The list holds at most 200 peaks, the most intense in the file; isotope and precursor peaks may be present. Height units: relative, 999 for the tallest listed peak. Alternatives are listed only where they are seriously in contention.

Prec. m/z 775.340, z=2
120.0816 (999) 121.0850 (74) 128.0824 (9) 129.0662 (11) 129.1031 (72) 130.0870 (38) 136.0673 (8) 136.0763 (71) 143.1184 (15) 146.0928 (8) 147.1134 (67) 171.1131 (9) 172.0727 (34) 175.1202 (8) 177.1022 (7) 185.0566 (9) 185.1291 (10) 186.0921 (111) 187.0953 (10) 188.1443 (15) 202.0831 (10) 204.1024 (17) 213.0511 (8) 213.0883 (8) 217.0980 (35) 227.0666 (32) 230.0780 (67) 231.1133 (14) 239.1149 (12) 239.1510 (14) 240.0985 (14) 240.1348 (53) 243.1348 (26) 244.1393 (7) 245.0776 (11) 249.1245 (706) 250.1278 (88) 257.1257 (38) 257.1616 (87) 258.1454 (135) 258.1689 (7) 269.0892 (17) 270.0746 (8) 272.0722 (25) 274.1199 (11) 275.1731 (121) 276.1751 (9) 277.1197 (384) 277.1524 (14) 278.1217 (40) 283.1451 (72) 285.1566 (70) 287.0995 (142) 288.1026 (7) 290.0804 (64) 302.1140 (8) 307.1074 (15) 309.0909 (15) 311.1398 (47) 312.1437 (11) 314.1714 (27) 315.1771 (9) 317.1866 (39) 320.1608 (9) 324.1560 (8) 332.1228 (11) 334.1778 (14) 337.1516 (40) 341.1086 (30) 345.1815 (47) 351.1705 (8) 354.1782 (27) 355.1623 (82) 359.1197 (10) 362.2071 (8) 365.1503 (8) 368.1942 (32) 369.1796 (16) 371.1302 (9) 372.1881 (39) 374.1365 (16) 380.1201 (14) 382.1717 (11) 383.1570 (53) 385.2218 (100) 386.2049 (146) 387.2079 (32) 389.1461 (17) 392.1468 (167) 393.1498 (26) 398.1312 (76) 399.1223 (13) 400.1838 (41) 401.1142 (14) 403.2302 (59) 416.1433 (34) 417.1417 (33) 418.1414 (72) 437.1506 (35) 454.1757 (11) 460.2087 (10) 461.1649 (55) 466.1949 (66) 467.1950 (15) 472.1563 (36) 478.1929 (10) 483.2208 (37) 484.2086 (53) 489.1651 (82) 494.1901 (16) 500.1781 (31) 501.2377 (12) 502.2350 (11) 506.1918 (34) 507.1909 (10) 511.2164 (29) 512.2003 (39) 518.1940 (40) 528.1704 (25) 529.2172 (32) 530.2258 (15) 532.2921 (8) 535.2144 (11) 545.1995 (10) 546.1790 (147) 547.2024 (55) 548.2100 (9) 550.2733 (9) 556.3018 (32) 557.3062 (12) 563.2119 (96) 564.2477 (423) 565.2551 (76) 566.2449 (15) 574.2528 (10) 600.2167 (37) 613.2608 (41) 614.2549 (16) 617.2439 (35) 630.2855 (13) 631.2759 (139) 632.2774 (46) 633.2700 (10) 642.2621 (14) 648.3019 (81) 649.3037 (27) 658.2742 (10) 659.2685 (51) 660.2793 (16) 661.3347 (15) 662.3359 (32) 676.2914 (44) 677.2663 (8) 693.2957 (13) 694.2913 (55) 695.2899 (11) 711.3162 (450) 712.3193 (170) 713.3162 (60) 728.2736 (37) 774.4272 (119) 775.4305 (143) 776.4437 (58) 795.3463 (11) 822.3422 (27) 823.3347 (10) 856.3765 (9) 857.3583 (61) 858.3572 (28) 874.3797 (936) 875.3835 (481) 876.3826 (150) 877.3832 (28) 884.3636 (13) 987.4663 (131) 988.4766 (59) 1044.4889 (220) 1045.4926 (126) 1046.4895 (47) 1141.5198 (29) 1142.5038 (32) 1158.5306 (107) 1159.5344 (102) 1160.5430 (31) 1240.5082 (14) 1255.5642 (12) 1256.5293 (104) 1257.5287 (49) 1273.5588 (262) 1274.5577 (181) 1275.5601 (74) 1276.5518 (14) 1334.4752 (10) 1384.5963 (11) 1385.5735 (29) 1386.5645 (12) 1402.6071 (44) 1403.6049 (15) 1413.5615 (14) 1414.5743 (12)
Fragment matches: [(147.1134, "y(1)"), (275.1731, "y(2)"), (564.2477, "y(4)"), (711.3162, "y(5)"), (874.3797, "y(6)"), (987.4663, "y(7)"), (1044.4889, "y(8)"), (1158.5306, "y(9)"), (1273.5588, "y(10)"), (1402.6071, "y(11)"), (277.1197, "b(2)"), (392.1468, "b(3)"), (506.1918, "b(4)"), (563.2119, "b(5)"), (676.2914, "b(6)"), (129.1031, "y(1)-H2O"), (130.0870, "y(1)-NH3"), (257.1616, "y(2)-H2O"), (258.1454, "y(2)-NH3"), (386.2049, "y(3)-H2O"), (694.2913, "y(5)-NH3"), (857.3583, "y(6)-NH3"), (1256.5293, "y(10)-NH3"), (1384.5963, "y(11)-H2O"), (693.2957, "y(11)-NH3++"), (374.1365, "b(3)-H2O"), (489.1651, "b(4)-NH3"), (545.1995, "b(5)-H2O"), (659.2685, "b(6)-NH3"), (822.3422, "b(7)-NH3"), (249.1245, "a(2)"), (478.1929, "a(4)"), (535.2144, "a(5)"), (648.3019, "a(6)"), (143.1184, "internal GI-CO"), (171.1131, "internal GI"), (172.0727, "internal NG"), (202.0831, "internal DN-CO"), (227.0666, "internal ED-H2O"), (230.0780, "internal DN"), (245.0776, "internal ED"), (283.1451, "internal YF-CO"), (285.1566, "internal NGI"), (287.0995, "internal DNG"), (290.0804, "internal C[+57.0215]Q[+0.9840]"), (311.1398, "internal YF"), (334.1778, "internal GIY"), (341.1086, "internal EDN-H2O"), (359.1197, "internal EDN"), (400.1838, "internal DNGI"), (416.1433, "internal EDNG"), (418.1414, "internal C[+57.0215]Q[+0.9840]Q"), (437.1506, "internal FC[+57.0215]Q[+0.9840]"), (600.2167, "internal YFC[+57.0215]Q[+0.9840]"), (120.0816, "imm. F"), (136.0763, "imm. Y"), (121.0850, "imm. F 13C"), (250.1278, "a(2) 13C"), (276.1751, "y(2) 13C"), (278.1217, "b(2) 13C"), (288.1026, "internal DNG 13C"), (312.1437, "internal YF 13C"), (387.2079, "y(3)-H2O 13C"), (393.1498, "b(3) 13C"), (507.1909, "b(4) 13C"), (565.2551, "y(4) 13C"), (649.3037, "a(6) 13C"), (695.2899, "y(5)-NH3 13C"), (712.3193, "y(5) 13C"), (713.3162, "y(5) 13C2"), (858.3572, "y(6)-NH3 13C"), (875.3835, "y(6) 13C"), (876.3826, "y(6) 13C2"), (877.3832, "y(6) 13C3"), (988.4766, "y(7) 13C"), (1045.4926, "y(8) 13C"), (1046.4895, "y(8) 13C2"), (1159.5344, "y(9) 13C"), (1160.5430, "y(9) 13C2"), (1257.5287, "y(10)-NH3 13C"), (1274.5577, "y(10) 13C"), (1275.5601, "y(10) 13C2"), (1403.6049, "y(11) 13C")]
Possible peptides:
* FEDNGIYFC[+57.0215]Q[+0.9840]QK: 99%
Mods: carbamidomethylation on C9 and deamidation on Q10
Protein: B-cell antigen receptor complex-associated protein beta chain (CD79B, P40259)
Position in protein: 114-125
Taxon: Homo sapiens
Measured neutral mass: 1548.665 Da
Residues the ladder does not order: C9-Q10

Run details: The sample is from Homo sapiens. Proteolytic enzyme: trypsin. For these spectra the fragmentation method was HCD.